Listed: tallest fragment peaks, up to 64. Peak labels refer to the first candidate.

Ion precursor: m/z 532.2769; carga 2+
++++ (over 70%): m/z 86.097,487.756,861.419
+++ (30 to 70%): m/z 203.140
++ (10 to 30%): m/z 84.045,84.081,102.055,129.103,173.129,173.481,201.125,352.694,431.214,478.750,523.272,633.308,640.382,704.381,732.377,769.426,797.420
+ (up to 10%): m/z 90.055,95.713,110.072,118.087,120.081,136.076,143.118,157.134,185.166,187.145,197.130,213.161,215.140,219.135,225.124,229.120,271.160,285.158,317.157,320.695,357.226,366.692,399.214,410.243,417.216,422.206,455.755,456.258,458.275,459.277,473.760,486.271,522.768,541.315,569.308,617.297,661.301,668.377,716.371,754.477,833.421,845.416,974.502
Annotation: 90.055 = y1; 203.140 = y2; 201.125 = b2; 357.226 = b3; 486.271 = b4; 633.308 = b5; 317.157 = b5++; 732.377 = b6; 366.692 = b6++; 861.419 = b7; 431.214 = b7++; 974.502 = b8; 487.756 = b8++; 569.308 = b5-CH4SO; 668.377 = b6-CH4SO; 797.420 = b7-CH4SO; 422.206 = b7-H2O++; 478.750 = b8-H2O++; 173.129 = a2; 458.275 = a4; 704.381 = a6; 833.421 = a7; 523.272 = parent-H2O++; 229.120 = int. VE; 84.045 = E-H2O immonium; 86.097 = L/I immonium; 102.055 = E immonium
ID: SLREM[+15.9949]VELA
Reliability: 0.99
Other possibilities: -
Molecular formula: C44H78N12O16S; Precursor error: +1.2 ppm; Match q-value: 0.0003; Neutral mass: 1062.539 Da; Stretches of unproven order: S1-L2

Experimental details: The sample derives from Homo sapiens. Sample conditions: run type: fraction series; strain: SK-N-MC expressing HLA-A*02:01; material: cells; health: Ewing sarcoma; treatment: interferon gamma; dose: 100 IU/mL; time: 24 h; extract: HLA class I peptides (bb7.2 immunoprecipitation); fraction: 3. Measurement was carried out with no protease digestion. The spectra come from Orbitrap Fusion, and fragmentation was by HCD.